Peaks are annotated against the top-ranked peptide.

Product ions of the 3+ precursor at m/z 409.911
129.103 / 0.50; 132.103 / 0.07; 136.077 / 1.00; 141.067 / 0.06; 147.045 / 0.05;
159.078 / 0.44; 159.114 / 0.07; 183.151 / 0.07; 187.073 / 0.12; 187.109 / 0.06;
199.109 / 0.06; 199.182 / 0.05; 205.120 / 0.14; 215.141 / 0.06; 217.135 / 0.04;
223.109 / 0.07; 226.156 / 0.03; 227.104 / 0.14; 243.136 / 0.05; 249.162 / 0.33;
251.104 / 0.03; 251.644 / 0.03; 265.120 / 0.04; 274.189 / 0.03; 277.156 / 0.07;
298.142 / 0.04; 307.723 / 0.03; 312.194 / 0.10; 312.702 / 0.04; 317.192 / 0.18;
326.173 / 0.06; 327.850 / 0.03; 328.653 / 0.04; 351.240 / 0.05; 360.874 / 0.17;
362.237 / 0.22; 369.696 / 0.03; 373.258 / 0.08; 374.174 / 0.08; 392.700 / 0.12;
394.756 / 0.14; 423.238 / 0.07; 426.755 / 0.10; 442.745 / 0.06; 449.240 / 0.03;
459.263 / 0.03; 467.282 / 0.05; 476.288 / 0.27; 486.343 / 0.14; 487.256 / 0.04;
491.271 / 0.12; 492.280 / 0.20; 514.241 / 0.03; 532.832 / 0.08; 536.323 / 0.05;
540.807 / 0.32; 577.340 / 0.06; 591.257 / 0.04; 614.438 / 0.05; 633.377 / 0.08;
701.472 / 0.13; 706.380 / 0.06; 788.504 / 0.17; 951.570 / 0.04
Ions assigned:
274.189: y2 +RV
373.258: y3 +V
486.343: y4 +I
614.438: y5 +K
307.723: y5^2+
701.472: y6 +S
351.240: y6^2+
788.504: y7 +S
394.756: y7^2+
951.570: y8 +Y
476.288: y8^2+
532.832: y9^2+ +I
277.156: b2 +YI
467.282: y8-18^2+
249.162: a2
136.077: immonium Y
Ranking:
#1 YIYSSKIVRV 0.99
Theoretical neutral mass: 1226.7023 Da
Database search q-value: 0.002
From protein: Transcriptional regulator Kaiso (ZBTB33, Q86T24)
Organism: Homo sapiens
Neutral mass: 1226.711 Da

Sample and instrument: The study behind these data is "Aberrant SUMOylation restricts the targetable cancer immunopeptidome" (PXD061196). Origin (species): Homo sapiens. The study asks how aberrant SUMOylation shapes the HLA class-I immunopeptidome of lymphoma and other cancer cells. A panel of lymphoma cell lines was profiled by HLA-I ligandomics, and selected lines were treated with the SUMOylation inhibitor subasumstat (TAK-981), IFN-gamma or both. This deposit holds a single HLA class-I ligand run from one untreated panel cell line. Enzyme: none (no digestion step). Peptides were fragmented with HCD and the spectra were recorded on Q Exactive.